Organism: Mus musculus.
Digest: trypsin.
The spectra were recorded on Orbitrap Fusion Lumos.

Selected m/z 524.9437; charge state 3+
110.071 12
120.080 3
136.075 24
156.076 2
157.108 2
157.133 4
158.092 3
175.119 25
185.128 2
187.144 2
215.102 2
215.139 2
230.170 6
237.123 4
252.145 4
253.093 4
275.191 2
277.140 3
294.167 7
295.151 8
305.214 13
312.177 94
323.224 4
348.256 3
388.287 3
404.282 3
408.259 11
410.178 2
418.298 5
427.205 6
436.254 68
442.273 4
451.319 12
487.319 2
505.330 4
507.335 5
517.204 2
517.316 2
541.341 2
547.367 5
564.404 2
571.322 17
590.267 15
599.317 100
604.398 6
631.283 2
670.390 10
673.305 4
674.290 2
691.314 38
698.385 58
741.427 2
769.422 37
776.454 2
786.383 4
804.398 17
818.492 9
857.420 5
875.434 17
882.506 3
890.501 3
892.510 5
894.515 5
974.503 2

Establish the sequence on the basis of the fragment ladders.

The neutral mass of the precursor (m/z 524.9437, 3+) is 1571.809 Da.

y-ion ladder, read starting at the C-terminus, from H2O plus a proton (19.018):
y1 175.119: +156.101 = R
y2 312.177: +137.058 = H
y3 427.205: +115.028 = D
y4 590.267: +163.062 = Y
y5 691.314: +101.047 = T
y6 804.398: +113.084 = L/I
y7 875.434: +71.036 = A
y8 974.503: +99.069 = V
From the final y ion to the full peptide (MH+): 598.31 = possibly F + M(+15.99), or M + Y, after taking off the terminal +304.21 (order not shown)

Reading the b ions from the N-terminus, with a proton (1.007) as the start:
b1 436.254: +435.247 = M with the terminal +304.21
b2 599.317: +163.063 = Y
b3 698.385: +99.068 = V
b4 769.422: +71.037 = A
b5 882.506: +113.084 = L/I

The matching sequence is [TMTpro]-MYVALTYDHR, which has a calculated mass of 1571.809 Da. Telling L from I takes more than these masses.

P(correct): 0.99
Annotated peaks: 110.071 immonium H | 136.075 immonium Y | 157.108 y1-H2O | 157.133 int(AL-CO) | 158.092 y1-NH3 | 175.119 y1 | 185.128 int(AL) | 187.144 int(LT-CO) | 215.139 int(LT) | 253.093 int(DH) | 294.167 y2-H2O | 295.151 y2-NH3 | 305.214 cleaved tag | 312.177 y2 | 408.259 a1 | 410.178 y3-NH3 | 427.205 y3 | 436.254 b1 | 517.204 int(TYDH) | 571.322 a2 | 590.267 y4 | 599.317 b2 | 670.390 a3 | 673.305 y5-H2O | 674.290 y5-NH3 | 691.314 y5 | 698.385 b3 | 741.427 a4 | 769.422 b4 | 786.383 y6-H2O | 804.398 y6 | 857.420 y7-H2O | 875.434 y7 | 882.506 b5 | 974.503 y8